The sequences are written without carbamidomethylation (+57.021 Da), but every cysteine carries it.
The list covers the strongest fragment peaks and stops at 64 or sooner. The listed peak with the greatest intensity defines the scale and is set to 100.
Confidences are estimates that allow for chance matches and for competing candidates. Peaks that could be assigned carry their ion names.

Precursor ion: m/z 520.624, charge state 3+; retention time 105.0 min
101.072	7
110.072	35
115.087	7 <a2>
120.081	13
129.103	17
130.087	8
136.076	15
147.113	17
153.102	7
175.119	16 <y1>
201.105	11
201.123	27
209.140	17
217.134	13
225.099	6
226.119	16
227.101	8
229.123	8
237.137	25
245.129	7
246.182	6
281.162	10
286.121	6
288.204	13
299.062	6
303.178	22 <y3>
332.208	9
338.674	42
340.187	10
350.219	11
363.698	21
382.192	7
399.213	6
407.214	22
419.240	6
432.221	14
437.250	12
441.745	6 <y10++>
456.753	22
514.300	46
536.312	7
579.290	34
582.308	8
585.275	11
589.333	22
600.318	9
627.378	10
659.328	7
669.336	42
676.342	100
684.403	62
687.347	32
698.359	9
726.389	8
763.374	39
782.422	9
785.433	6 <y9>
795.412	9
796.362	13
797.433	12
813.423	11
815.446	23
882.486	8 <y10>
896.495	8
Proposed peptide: AAPELPVPTGGPAVGAR [45%]
Observed mass: 1558.850 Da

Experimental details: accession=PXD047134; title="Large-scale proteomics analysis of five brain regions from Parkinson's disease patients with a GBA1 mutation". Biological source: Homo sapiens. The enzyme used for digestion was trypsin. Setup: Q Exactive HF, HCD.